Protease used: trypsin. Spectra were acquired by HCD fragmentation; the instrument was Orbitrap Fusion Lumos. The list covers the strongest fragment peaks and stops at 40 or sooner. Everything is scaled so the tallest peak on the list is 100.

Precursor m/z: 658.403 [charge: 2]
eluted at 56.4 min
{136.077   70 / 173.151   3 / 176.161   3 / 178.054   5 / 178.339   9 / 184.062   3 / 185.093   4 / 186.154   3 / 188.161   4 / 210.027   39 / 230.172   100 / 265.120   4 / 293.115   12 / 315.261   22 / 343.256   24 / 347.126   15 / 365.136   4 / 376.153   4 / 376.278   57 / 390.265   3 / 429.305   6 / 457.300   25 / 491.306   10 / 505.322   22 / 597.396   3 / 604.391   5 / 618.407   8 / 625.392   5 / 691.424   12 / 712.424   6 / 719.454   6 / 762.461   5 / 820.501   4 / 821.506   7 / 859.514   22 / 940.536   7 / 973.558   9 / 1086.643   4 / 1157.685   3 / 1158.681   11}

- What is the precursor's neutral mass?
  Multiplying (m/z − 1.00728) by 2 gives a neutral mass of 1314.791 Da.

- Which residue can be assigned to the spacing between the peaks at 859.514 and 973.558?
  The step is 114.044; asparagine (N) has residue mass 114.043 and matches it.

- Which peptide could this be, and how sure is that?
  [TMT6plex]-INPASLDK[TMT6plex] (prob. 99%)

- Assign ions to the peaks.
  * 230.172 = intact tag
* 376.278 = y1
* 457.300 = b2
* 343.256 = b1
* 315.261 = a1
* 859.514 = y6
* 691.424 = y4
* 491.306 = y2
* 973.558 = y7
* 940.536 = b7
* 429.305 = a2
* 712.424 = b5
* 604.391 = y3
* 625.392 = b4
* 762.461 = y5
* 597.396 = a4

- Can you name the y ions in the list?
  y1, y2, y3, y4, y5, y6 and y7.

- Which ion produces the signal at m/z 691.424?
  The m/z 691.424 peak is y4, meaning the last 4 residues (SLDK), charge 1+.